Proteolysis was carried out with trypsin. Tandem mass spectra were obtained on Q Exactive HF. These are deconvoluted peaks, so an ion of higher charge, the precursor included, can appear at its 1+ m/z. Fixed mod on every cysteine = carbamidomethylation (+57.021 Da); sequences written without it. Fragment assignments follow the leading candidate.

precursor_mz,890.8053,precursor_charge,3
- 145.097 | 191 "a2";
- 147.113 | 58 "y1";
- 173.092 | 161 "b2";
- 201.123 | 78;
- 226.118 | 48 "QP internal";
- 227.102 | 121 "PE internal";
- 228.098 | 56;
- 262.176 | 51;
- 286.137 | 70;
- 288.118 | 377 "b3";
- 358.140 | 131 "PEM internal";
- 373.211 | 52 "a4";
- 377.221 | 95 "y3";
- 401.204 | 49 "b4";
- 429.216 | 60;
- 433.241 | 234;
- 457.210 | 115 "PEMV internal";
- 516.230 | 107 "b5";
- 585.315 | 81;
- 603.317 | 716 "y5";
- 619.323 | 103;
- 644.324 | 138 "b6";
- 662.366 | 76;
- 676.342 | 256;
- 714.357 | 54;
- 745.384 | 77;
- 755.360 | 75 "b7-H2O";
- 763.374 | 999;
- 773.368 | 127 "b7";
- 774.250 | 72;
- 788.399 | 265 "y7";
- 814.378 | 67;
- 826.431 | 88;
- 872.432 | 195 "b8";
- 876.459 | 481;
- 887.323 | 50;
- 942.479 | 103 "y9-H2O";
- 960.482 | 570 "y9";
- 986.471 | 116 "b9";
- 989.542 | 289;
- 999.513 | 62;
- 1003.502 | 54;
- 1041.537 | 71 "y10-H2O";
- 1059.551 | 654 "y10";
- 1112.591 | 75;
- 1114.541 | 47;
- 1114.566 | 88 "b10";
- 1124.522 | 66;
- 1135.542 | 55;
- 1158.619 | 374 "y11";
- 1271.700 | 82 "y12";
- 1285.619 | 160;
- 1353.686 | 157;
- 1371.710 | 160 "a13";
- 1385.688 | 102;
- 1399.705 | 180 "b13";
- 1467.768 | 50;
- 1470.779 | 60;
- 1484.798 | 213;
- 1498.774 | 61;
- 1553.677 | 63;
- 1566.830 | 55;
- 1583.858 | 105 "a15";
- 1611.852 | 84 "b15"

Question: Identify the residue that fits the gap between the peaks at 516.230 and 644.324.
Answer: The step is 128.094; lysine (K) has residue mass 128.095 and matches it.

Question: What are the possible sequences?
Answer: TADLDKEVNKGDILVVATGQPEMVK, almost certain

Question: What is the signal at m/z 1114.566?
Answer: The signal at m/z 1114.566 corresponds to b10, namely the first 10 residues (TADLDKEVNK), charge 1+.